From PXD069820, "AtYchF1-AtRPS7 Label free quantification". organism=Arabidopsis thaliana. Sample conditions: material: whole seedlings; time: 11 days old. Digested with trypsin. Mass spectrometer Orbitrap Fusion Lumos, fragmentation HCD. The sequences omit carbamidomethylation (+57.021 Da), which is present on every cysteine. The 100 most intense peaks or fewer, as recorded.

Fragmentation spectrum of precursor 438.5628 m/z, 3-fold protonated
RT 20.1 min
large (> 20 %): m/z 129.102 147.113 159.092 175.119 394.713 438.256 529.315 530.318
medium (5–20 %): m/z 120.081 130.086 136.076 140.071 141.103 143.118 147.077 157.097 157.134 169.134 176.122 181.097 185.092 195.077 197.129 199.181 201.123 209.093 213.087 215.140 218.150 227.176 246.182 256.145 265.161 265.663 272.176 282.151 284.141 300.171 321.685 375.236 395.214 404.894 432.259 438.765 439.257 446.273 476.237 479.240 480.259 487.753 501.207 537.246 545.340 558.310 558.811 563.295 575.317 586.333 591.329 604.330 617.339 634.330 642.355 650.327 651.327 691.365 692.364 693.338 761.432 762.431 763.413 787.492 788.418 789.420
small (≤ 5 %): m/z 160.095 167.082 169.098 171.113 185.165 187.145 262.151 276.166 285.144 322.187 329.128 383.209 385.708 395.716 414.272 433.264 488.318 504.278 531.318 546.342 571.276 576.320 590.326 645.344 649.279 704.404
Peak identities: y1 +K (147.113) | y2 +A (218.150) | y4 +EE (476.237) | y5 +K (604.330) | y6 +S (691.365) | y7 +P (788.418) | y7++ (394.713) | y8++ +W (487.753) | y1-H2O (129.102) | y1-NH3 (130.086) | y2-NH3 (201.123) | y7-H2O++ (385.708) | y8-NH3++ (479.240) | b2-H2O (209.093) | int PSKEE (571.276) | imm W (159.092) | imm W isotope (160.095) | y7++ isotope (395.214) | y7++ 2nd isotope (395.716) | y6 isotope (692.364) | y7 isotope (789.420)
Shortlist:
- EPLWPSKEEAK (confidence 99%)
Bond coverage: 7 of 10
Protein match: Probable fructokinase-1 (At2g31390, Q9SID0)
Protein positions: 175-185
Taxon: Arabidopsis thaliana
Order not fixed by the main ion series: E1-L3